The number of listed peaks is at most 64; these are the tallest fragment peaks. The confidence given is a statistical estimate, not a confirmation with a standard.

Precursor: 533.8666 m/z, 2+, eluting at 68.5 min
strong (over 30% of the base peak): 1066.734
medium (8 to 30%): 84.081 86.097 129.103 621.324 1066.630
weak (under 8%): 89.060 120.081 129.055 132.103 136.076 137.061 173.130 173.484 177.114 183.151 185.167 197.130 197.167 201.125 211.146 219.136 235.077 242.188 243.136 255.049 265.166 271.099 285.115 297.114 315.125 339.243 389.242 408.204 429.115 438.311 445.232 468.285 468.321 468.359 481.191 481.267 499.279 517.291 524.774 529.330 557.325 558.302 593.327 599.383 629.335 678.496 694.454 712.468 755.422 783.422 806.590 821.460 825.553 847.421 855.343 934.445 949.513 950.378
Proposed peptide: KLILPLKEI
Reliability: probable, 90%
Modifications: none; Elemental formula: C52H95N11O12; Theoretical neutral mass: 1065.7162 Da; Explained intensity: 50%; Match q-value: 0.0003; Protein match: Small subunit processome component 20 homolog (UTP20, O75691); Location: 1979-1987; Taxon: Homo sapiens; Observed mass: 1065.719 Da; Order not shown by the fragments: K1-L2, P5-L6
Explained peaks: 132.103 [y1]; 389.242 [y3]; 599.383 [y5]; 712.468 [y6]; 825.553 [y7]; 242.188 [b2]; 468.359 [b4]; 678.496 [b6]; 806.590 [b7]; 468.321 [b8++]; 243.136 [y2-H2O]; 694.454 [y6-H2O]; 1066.734 [precursor]; 84.081 [immonium K-NH3]; 86.097 [immonium L/I]

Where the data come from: The sample originates from Homo sapiens. The sample: run type: fraction series; strain: SK-N-MC expressing HLA-A*02:01; material: cells; health: Ewing sarcoma; treatment: untreated; extract: HLA class I peptides (bb7.2 immunoprecipitation); fraction: 10. No protease step here; the peptides were measured undigested. The experiment used Orbitrap Fusion as its mass spectrometer.